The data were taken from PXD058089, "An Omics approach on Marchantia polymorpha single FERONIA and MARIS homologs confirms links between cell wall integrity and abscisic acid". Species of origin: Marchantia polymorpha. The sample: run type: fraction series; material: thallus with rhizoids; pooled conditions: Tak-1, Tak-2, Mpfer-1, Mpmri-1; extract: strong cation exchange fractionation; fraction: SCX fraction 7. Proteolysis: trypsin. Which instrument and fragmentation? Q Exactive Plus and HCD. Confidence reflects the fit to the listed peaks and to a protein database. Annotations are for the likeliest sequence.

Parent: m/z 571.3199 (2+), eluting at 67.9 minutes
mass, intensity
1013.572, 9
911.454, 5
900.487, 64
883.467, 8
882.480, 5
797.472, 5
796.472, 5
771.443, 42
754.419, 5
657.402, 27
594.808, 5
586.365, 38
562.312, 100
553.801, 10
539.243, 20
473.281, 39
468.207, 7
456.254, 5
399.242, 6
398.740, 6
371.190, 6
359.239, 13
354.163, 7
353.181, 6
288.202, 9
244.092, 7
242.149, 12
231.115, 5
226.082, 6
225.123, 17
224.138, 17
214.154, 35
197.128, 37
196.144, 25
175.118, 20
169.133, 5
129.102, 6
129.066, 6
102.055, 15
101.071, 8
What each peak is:
175.118,y1
288.202,y2
359.239,y3
473.281,y4
586.365,y5
657.402,y6
771.443,y7
900.487,y8
1013.572,y9
242.149,b2
371.190,b3
456.254,y4-NH3
754.419,y7-NH3
882.480,y8-H2O
883.467,y8-NH3
224.138,b2-H2O
225.123,b2-NH3
353.181,b3-H2O
354.163,b3-NH3
468.207,b4-NH3
539.243,b5-NH3
101.071,a1
214.154,a2
562.312,precursor-H2O^2
226.082,EN-H2O internal
244.092,EN internal
102.055,imm E
Candidate peptides:
1) QLENALNALR	secure, 99%
PTMs: none; Chemical formula: C48H84N16O16; Calculated monoisotopic mass: 1140.6251 Da; Precursor error: +0.1 ppm; Bonds covered: 9 of 9; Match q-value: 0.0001; Protein: ABC transporter domain-containing protein (AXG93_531s1170, A0A176VP08); Position in protein: 243-252; Taxon: Marchantia polymorpha